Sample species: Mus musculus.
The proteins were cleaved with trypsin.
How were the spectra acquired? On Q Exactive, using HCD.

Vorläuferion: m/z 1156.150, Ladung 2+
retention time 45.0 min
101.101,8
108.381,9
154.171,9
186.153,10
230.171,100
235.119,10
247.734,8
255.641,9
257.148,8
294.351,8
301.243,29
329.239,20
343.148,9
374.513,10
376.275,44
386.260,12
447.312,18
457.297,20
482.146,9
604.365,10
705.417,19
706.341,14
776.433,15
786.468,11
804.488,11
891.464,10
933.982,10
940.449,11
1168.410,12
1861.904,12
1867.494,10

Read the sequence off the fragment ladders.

The uncharged mass of the precursor at m/z 1156.150 (2+) is 2310.285 Da.

y-ion ladder, read starting at the C-terminus, from H2O plus a proton (19.018):
y1 376.275: +357.257 = K(+229.16)
y2 447.312: +71.037 = A
y? 776.433: +329.121 = an unassigned stretch
y? 891.464: +115.031 = D
Last y -> MH+ (whole peptide): 1419.83 = an unassigned stretch

Take a proton (1.007) as the start and read the b series from the N-terminus:
b1 329.239: +328.232 = V with the terminal +229.16
b2 386.260: +57.021 = G
b3 457.297: +71.037 = A
b4 604.365: +147.068 = F
b5 705.417: +101.052 = T
b6 804.488: +99.071 = V

Given the precursor mass, the b ion at 804.488 and the y ion at 891.464 break bonds that are 616.35 apart: an unassigned stretch

That gives (tmt)-VGAFTV(616.35 Da)D(329.121 Da)AK(tmt); these steps do not settle the rest.

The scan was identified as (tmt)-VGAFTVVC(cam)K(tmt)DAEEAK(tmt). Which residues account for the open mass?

Gap 616.35 -> VC(cam)K(tmt) (616.357)
Gap 329.121 -> AEE (329.122)
Total: 2310.286 Da calculated, 2310.285 Da from the precursor.

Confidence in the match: 99%
Fragment assignments: 230.171 -> cleaved tag; 376.275 -> y1; 301.243 -> a1; 329.239 -> b1; 457.297 -> b3; 705.417 -> b5; 447.312 -> y2; 776.433 -> y5; 386.260 -> b2; 786.468 -> b6-H2O; 804.488 -> b6; 891.464 -> y6; 604.365 -> b4